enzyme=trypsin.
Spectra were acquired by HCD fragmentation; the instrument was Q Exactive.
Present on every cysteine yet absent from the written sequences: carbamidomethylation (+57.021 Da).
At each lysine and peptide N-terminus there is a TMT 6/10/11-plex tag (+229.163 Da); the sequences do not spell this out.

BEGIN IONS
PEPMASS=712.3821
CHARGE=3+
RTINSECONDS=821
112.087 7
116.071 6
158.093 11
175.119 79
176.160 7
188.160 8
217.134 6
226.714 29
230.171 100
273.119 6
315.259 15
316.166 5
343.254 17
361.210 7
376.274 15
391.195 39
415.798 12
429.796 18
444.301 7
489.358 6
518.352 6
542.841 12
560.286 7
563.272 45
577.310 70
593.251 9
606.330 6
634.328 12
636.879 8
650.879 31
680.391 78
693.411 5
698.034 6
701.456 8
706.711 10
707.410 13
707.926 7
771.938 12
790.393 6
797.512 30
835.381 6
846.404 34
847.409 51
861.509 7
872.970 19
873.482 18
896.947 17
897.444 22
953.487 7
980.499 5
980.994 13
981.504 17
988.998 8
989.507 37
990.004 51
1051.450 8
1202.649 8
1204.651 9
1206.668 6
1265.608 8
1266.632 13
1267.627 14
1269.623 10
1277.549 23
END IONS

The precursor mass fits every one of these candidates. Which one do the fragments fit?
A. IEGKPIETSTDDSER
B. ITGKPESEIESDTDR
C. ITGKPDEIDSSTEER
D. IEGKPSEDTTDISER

B

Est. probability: 90%
Peak identities:
mz,ion
112.087,immonium R-NH3
158.093,y1-NH3
175.119,y1
230.171,cleaved tag
273.119,y2-NH3
315.259,a1
343.254,b1
391.195,y3
429.796,b4++
444.301,b2
542.841,b6++
593.251,y5
650.879,b8++
706.711,prec-NH3+++
707.410,b9++
771.938,b10++
835.381,y7
846.404,y13++
872.970,b12++
873.482,b12++ isotope
896.947,y14++
897.444,y14++ isotope
980.994,b14++
981.504,b14++ isotope
1051.450,y9
1277.549,y11